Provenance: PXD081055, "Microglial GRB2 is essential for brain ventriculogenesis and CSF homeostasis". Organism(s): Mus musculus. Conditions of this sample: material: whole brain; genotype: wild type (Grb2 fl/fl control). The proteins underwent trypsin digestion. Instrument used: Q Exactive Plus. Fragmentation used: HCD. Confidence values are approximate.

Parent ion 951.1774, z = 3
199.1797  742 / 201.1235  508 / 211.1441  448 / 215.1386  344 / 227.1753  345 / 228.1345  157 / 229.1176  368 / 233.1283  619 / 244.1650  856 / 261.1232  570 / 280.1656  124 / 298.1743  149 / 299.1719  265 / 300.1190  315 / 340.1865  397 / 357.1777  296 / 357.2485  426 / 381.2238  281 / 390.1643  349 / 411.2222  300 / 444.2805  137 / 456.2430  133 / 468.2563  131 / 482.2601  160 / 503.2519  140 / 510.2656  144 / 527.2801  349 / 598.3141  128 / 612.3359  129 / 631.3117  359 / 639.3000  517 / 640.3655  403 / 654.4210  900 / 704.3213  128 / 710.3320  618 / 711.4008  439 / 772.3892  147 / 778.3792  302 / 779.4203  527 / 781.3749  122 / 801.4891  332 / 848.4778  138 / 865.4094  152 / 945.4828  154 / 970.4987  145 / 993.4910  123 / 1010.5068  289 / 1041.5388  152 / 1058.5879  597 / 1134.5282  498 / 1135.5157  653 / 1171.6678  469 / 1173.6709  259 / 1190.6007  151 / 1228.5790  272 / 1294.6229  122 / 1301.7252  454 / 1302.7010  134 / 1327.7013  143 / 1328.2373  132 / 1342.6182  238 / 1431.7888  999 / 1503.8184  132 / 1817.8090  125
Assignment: EVVGAALAPSDPLEAPYLEQFPLSLPK (prob. 98%)
Formula: C133H207N29O40 | Precursor error: +1.7 ppm | Intensity explained: 49% | Bond coverage: 14 of 26 | Protein match: Fanconi anemia core complex-associated protein 100 (Faap100, A2ACJ2) | Protein positions: 606-632 | Taxon: Mus musculus | Precursor neutral mass: 2850.510 Da | Order taken from the database: E1-V2, V3-A5, P9-D11, P12-A15, P16-Y17, E19-Q20, P22-L23, P26-K27
Peaks accounted for:
1431.7888 y12
654.4210 y6
244.1650 y2
1058.5879 y9
639.3000 internal PSDPLE
201.1235 a2
1171.6678 y10
711.4008 b8
357.2485 y3
640.3655 b7
340.1865 internal PLE
229.1176 b2
527.2801 b6
801.4891 y7
300.1190 internal PSD
778.3792 internal PYLEQF
411.2222 internal PLEA
1010.5068 b11
299.1719 internal VGAA
228.1345 internal VGA
298.1743 internal PLS
970.4987 y17-NH3++
503.2519 internal PYLE
444.2805 y4
456.2430 b5
280.1656 internal PLS-H2O